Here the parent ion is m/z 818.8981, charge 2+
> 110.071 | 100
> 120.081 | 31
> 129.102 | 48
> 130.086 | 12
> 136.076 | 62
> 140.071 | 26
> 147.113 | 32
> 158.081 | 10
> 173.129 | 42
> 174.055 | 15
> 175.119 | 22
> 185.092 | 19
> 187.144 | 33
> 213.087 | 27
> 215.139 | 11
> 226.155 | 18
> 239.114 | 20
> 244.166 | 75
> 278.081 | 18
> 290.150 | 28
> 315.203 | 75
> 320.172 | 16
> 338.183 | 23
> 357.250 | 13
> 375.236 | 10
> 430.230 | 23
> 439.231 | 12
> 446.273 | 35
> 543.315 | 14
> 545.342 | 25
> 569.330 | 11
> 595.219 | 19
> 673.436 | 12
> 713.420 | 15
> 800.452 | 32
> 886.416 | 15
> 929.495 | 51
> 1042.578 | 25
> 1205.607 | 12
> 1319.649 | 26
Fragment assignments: none made
Likeliest peptide: unknown
Observed mass: 1635.782 Da

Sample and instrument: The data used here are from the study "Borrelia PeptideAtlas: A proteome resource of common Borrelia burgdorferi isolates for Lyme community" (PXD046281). Organism(s): Borreliella burgdorferi. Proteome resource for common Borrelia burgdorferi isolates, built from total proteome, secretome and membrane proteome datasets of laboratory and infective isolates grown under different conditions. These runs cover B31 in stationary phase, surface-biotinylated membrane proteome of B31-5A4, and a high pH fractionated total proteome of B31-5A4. Sample conditions: run type: fraction series; strain: B31-5A4; extract: total proteome, high pH reversed-phase fractionation; fraction: fraction 4.